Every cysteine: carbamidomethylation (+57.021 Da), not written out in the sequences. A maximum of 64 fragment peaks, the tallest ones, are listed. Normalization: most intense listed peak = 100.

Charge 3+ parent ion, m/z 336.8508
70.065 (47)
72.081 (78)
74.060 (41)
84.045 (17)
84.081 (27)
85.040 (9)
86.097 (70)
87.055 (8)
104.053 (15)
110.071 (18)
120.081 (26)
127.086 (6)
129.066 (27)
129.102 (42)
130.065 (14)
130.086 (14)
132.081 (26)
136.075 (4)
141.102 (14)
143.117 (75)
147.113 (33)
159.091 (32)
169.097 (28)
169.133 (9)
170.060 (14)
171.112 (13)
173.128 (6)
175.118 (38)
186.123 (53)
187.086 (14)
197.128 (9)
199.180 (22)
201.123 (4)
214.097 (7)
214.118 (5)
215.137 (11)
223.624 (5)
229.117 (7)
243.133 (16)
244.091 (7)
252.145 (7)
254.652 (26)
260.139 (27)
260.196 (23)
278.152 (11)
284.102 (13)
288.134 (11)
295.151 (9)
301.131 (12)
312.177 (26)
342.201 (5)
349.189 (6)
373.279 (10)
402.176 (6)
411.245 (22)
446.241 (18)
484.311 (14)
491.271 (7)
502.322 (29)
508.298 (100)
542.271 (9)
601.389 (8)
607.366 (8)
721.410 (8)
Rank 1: TWNVPVHR - very high
Modifications: none
Calculated monoisotopic mass: 1007.5301 Da
Error: +0.5 ppm
Explained intensity: 39%
Bond coverage: 6 of 7
From protein: O-acyltransferase (MEDL_22412, A0A8S3RTR6)
Neutral mass: 1007.531 Da
Residues the ladder does not order: T1-W2
Ions assigned: 70.065 is immonium P, 72.081 is immonium V, 74.060 is a1, 87.055 is immonium N, 110.071 is immonium H, 159.091 is immonium W, 175.118 is y1, 254.652 is y4++, 260.139 is a2, 288.134 is b2, 295.151 is y2-NH3, 312.177 is y2, 402.176 is b3, 411.245 is y3, 491.271 is y4-NH3, 508.298 is y4, 607.366 is y5, 721.410 is y6

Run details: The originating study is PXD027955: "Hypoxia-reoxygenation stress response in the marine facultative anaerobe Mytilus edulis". Sampled organism(s): Mytilus edulis. Recorded for this sample: material: digestive gland mitochondria; extract: phosphoprotein enrichment; treatment: hypoxia-reoxygenation (10 min anoxia, 15 min reoxygenation). enzyme=trypsin. The mass spectrometer used for acquisition was Q Exactive.